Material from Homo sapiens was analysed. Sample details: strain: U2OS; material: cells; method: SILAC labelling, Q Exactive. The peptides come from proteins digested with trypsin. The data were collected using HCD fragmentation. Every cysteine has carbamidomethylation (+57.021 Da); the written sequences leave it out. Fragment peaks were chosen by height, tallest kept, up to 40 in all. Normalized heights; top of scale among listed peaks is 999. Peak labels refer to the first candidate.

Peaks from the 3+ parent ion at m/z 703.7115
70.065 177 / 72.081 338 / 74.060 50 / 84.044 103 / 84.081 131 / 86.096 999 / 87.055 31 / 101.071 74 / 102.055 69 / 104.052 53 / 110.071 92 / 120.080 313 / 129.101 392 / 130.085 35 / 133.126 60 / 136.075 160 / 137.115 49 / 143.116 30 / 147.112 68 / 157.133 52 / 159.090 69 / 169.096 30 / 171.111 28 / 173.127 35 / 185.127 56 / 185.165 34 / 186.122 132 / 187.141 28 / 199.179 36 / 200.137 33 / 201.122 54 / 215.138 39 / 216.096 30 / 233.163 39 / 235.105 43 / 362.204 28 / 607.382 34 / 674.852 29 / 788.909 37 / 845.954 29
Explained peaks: 147.11 y1 | 74.06 y1(2+) | 362.20 y3 | 674.85 y10(2+) | 788.91 y12(2+) | 186.12 b2 | 129.10 y1-H2O | 130.09 y1-NH3 | 169.10 b2-NH3 | 216.10 int. SQ | 235.11 int. SF | 84.04 immonium Q-NH3 | 84.08 immonium K-NH3 | 86.10 immonium L/I | 101.07 immonium Q | 104.05 immonium M | 120.08 immonium F | 136.08 immonium Y
Top candidate: GKSFILDFMLRYLYSQK
Confidence: 0.90
Chemical formula: C100H153N23O25S; Theoretical neutral mass: 2108.1129 Da; Error: -0.1 ppm; Organism: Homo sapiens; Measured neutral mass: 2108.113 Da; Order not shown by the fragments: G1-K2, S3-I5, L6-D7, F8-Y14, S15-Q16